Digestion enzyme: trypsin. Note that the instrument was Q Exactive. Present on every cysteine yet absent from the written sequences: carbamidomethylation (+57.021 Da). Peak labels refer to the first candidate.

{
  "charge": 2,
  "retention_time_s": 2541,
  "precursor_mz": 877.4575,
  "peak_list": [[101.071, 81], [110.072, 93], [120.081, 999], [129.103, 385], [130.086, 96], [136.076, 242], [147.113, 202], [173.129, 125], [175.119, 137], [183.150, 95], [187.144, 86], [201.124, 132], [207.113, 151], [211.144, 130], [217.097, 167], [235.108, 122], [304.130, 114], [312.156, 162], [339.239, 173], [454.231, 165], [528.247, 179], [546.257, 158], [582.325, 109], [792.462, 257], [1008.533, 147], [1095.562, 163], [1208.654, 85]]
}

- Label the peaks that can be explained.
  Imm-F 120.081, y(1)-H2O 129.103, y(7) 792.462, Imm-Y 136.076, y(1) 147.113, b(5)-H2O 528.247, int(PIK) 339.239, int(SF-H2O) 217.097, y(4) 454.231, y(10) 1095.562, b(3) 312.156, b(5) 546.257, b(2)-H2O 207.113, y(9) 1008.533, int(LS) 201.124, int(PI) 211.144, int(LS-CO) 173.129, int(SF) 235.108, y(5) 582.325, y(1)-NH3 130.086, int(PI-CO) 183.150, y(11) 1208.654, Imm-Q 101.071

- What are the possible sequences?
  [Gln->pyro-Glu]-QLSFSLSSEPIKGSYK (99%)

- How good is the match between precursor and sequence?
  The mass error is +4.0 ppm, as the calculated m/z is 877.4540.

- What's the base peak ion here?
  That peak, m/z 120.081, is Imm-F: the immonium ion of phenylalanine.

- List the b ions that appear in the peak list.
  b3 and b5.